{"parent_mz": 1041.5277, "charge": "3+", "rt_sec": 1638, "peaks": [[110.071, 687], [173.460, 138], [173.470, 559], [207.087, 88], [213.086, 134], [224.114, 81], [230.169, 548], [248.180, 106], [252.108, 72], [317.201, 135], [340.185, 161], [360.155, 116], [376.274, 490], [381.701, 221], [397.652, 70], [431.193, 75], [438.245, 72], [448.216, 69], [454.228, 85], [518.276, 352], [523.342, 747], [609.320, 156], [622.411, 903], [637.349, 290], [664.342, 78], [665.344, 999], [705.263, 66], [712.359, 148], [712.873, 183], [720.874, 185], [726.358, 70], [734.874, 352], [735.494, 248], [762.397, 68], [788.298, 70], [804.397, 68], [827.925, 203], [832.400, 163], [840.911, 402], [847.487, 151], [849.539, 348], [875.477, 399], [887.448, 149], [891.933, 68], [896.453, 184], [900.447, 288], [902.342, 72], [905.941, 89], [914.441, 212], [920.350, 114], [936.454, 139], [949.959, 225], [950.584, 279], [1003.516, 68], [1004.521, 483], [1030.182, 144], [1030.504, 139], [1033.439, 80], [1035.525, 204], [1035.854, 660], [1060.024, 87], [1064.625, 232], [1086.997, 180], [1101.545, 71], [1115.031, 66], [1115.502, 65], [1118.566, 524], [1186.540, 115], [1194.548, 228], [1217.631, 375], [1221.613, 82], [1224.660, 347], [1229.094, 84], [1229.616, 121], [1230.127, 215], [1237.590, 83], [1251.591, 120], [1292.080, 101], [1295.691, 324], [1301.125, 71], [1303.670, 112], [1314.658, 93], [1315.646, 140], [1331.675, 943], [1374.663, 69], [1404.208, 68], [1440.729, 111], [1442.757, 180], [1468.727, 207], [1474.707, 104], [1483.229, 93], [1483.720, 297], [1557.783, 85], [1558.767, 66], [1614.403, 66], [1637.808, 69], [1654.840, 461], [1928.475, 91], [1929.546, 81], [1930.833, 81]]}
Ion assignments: 110.07: immonium H, 213.09: internal PD, 224.11: internal NH-CO, 230.17: cleaved tag, 252.11: internal NH, 317.20: b1, 340.19: internal PIE, 360.16: internal PDF, 376.27: y1, 431.19: internal PDFA, 454.23: internal PIEN, 518.28: b3, 523.34: y2, 622.41: y3, 637.35: a4, 665.34: b4, 705.26: internal PDFAC(cam)N, 712.87: y10-H2O²⁺, 726.36: b11-NH3²⁺, 734.87: b11²⁺, 735.49: y4, 762.40: b5, 827.93: y12²⁺, 832.40: b13-NH3²⁺, 840.91: b13²⁺, 847.49: a6, 849.54: y5, 875.48: b6, 887.45: y13-H2O²⁺, 896.45: y13²⁺, 914.44: b14²⁺, 949.96: b15²⁺, 950.58: y6, 1004.52: b7, 1035.53: p-H2O³⁺, 1035.85: p-NH3³⁺, 1060.02: y16²⁺, 1064.63: y7, 1087.00: b17²⁺, 1101.55: b8-NH3, 1118.57: b8, 1194.55: b19²⁺, 1217.63: b9, 1224.66: y8, 1229.62: y19²⁺, 1230.13: y19²⁺+i, 1295.69: y9, 1314.66: b10-NH3, 1331.68: b10, 1440.73: a11, 1442.76: y10, 1468.73: b11, 1557.78: y11, 1637.81: y12-NH3, 1654.84: y12
Peptide candidates:
1. (tmt)-SSNFPIENVNHPDFAC(cam)NTNIVFK(tmt)	0.99
Chemical formula: C134[13C]8H214N34[15N]2O41S; Source protein: lytic cellulose monooxygenase (C4-dehydrogenating) (CTHT_0000930, G0RYX6); Organism: Chaetomium thermophilum; Measured neutral mass: 3121.561 Da; Order taken from the database: S2-N3

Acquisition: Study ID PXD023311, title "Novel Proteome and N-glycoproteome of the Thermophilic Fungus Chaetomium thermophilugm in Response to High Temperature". Taxon: Thermochaetoides thermophila. Experimental condition: strain: CGMCC 3.17990; material: mycelium; medium: CCM medium; time: 3 days growth; temperature: 30, 50 and 55 °C mixed in one TMT set; fraction: 9. Peptides were generated by digestion with trypsin. Recorded with HCD fragmentation (instrument: Q Exactive Plus).